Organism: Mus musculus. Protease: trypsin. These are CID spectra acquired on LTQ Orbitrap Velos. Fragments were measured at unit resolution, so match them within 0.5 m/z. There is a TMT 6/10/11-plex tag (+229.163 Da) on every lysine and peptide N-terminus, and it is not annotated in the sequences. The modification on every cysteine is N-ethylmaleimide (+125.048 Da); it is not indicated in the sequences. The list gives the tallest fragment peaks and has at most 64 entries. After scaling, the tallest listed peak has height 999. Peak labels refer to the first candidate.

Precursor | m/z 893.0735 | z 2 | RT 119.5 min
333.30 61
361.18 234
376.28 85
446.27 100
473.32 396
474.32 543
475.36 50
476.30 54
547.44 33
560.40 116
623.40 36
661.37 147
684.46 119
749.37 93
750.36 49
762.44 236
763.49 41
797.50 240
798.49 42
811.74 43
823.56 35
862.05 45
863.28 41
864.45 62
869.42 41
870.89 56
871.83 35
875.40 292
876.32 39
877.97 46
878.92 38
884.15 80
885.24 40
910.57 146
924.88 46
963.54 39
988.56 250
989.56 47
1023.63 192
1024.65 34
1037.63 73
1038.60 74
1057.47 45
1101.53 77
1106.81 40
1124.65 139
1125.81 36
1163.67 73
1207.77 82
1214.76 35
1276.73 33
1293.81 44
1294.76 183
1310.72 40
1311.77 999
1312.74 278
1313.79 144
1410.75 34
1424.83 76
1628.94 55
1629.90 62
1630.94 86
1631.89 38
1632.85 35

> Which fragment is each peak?
376.28 = y1, 473.32 = y2, 560.40 = y3, 661.37 = y4, 762.44 = y5, 875.40 = y6, 988.56 = y7, 1214.76 = y9, 1311.77 = y10, 1424.83 = y11, 361.18 = b1, 474.32 = b2, 684.46 = b4, 797.50 = b5, 910.57 = b6, 1023.63 = b7, 1124.65 = b8, 1293.81 = y10-H2O, 1106.81 = b8-H2O, 1207.77 = b9-H2O, 333.30 = a1, 446.27 = a2, 1294.76 = b10-H2O or y10-NH3, 884.15 = precursor-H2O(2+), 475.36 = b2 13C, 763.49 = y5 13C, 798.49 = b5 13C, 876.32 = y6 13C, 989.56 = y7 13C, 1024.65 = b7 13C, 1125.81 = b8 13C

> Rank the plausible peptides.
MIPLILLTTSPK
How sure: 0.99

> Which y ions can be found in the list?
y1, y2, y3, y4, y5, y6, y7, y9, y10 and y11.

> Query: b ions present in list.
b1, b2, b4, b5, b6, b7 and b8.